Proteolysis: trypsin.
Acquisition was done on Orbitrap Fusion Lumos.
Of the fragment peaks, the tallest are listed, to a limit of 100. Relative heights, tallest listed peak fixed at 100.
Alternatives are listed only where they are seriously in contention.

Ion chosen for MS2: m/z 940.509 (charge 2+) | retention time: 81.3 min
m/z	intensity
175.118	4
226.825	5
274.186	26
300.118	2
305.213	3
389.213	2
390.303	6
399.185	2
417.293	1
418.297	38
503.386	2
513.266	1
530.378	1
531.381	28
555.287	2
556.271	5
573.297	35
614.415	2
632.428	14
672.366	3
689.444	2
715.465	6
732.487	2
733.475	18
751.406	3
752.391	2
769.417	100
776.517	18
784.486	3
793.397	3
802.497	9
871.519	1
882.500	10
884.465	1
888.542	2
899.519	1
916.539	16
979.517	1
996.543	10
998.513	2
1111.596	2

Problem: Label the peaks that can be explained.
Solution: y7 at 769.417 | b1 at 418.297 | y5 at 573.297 | b2 at 531.381 | y2 at 274.186 | b4 at 733.475 | b3 at 632.428 | y9 at 996.543 | y8 at 882.500 | b4-H2O at 715.465 | a1 at 390.303 | y5-NH3 at 556.271 | y1 at 175.118 | whole tag at 305.213 | y7-H2O at 751.406 | y6 at 672.366 | y7-NH3 at 752.391 | y3 at 389.213 | a2 at 503.386 | int. VPSD at 399.185 | y5-H2O at 555.287 | b7 at 1111.596 | int. PSD at 300.118 | b3-H2O at 614.415 | b6 at 998.513 | y9-NH3 at 979.517 | b5 at 884.465

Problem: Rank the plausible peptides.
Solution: (tmtpro)-LLTTC(triox)NIPVPSDVR [very likely]

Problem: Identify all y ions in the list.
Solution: y1, y2, y3, y5, y6, y7, y8 and y9.